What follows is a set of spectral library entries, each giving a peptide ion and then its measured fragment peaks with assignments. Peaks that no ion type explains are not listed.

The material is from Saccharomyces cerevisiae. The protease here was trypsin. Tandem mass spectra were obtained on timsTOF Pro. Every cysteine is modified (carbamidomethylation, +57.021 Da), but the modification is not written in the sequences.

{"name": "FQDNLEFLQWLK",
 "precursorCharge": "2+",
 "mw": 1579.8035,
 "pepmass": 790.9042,
 "mz": [260.195,276.130,391.157,446.275,472.204,488.183,505.202,557.304,574.332,590.289,600.273,601.258,618.287,687.427,708.371,717.369,730.295,834.485,945.523,963.529,989.458,1580.801],
 "i": [8,5,9,10,4,18,5,2,33,9,3,4,22,11,6,17,9,27,2,15,2,100],
 "ann": ["y2","b2","b3","y3","int DNLE","b4-NH3","b4","y4-NH3","y4","a5","b5-H2O","b5-NH3","b5","y5","y11-H2O(2+)","y11(2+)","b6-NH3","y6","y7-H2O","y7","b8-H2O","precursor"]}
ID confidence: very high

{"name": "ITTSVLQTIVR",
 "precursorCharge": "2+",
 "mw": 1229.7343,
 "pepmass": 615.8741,
 "mz": [242.147,298.181,385.206,387.271,484.284,488.318,499.798,508.814,559.326,597.359,606.872,607.356,711.447,729.460,828.526,915.563,1016.604,1099.645,1117.657],
 "i": [11,6,21,14,7,21,7,6,7,13,10,11,9,100,19,41,17,4,9],
 "ann": ["int LQ","b3-H2O","b4-H2O","y3","b5-H2O","y4","y9-H2O(2+)","y9(2+)","y10(2+)","b6-H2O","precursor-H2O(2+)","precursor-NH3(2+)","y6-H2O","y6","y7","y8","y9","y10-H2O","y10"]}
ID confidence: very high

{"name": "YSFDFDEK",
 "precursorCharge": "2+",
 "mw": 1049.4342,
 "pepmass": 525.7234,
 "mz": [235.105,245.076,251.105,258.142,276.154,350.133,391.180,444.195,513.200,517.217,538.244,635.262,653.276,775.289,800.344,869.374,887.375],
 "i": [8,3,9,8,10,10,6,3,9,3,38,3,68,5,90,6,100],
 "ann": ["int SF","int DE","b2","y2-H2O","y2","int SFD","y3","y7(2+)","b4","precursor-NH3(2+)","y4","y5-H2O","y5","b6","y6","y7-H2O","y7"]}
ID confidence: very high